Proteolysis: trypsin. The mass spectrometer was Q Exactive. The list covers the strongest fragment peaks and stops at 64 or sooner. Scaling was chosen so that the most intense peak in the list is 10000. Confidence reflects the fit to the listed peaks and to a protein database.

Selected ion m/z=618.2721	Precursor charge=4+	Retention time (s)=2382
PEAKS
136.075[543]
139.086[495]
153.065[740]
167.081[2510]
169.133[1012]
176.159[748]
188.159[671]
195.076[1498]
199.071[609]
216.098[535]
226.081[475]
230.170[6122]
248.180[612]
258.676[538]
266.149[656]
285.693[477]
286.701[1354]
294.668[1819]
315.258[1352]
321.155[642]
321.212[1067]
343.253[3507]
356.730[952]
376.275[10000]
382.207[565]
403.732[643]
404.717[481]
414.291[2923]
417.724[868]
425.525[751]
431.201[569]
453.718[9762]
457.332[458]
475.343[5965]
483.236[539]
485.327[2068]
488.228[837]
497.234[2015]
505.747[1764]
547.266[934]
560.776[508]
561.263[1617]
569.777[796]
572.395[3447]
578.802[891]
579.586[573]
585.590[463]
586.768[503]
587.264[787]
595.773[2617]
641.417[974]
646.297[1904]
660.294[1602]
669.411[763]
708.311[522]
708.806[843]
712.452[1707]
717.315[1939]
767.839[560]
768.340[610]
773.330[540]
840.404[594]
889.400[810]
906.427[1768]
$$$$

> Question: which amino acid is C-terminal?
K = lysine.

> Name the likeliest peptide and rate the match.
[TMT6plex]-RSC[Carbamidomethyl]GTDSQS[Phospho]ENEAS[Phospho]PVK[TMT6plex]
Confidence: 95%

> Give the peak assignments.
376.275 is y1, 475.343 is y2, 572.395 is y3, 286.701 is y3^2+, 906.427 is b6, 453.718 is b6^2+, 497.234 is b7^2+, 561.263 is b8^2+, 457.332 is y2-H2O, 641.417 is y4-H3PO4, 321.212 is y4-H3PO4^2+, 712.452 is y5-H3PO4, 356.730 is y5-H3PO4^2+, 889.400 is b6-NH3, 488.228 is b7-H2O^2+, 595.773 is b9-H3PO4^2+, 660.294 is b10-H3PO4^2+, 717.315 is b11-H3PO4^2+, 216.098 is internal SQ, 230.170 is cleaved tag

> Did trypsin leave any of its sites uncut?
1, on the C-terminal side of R1.

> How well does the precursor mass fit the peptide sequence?
The m/z should be 618.2735 in theory, so the error is -2.3 ppm.

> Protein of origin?
AN1-type zinc finger protein 3 (ZFAND3, Q9H8U3), residues 116 to 132.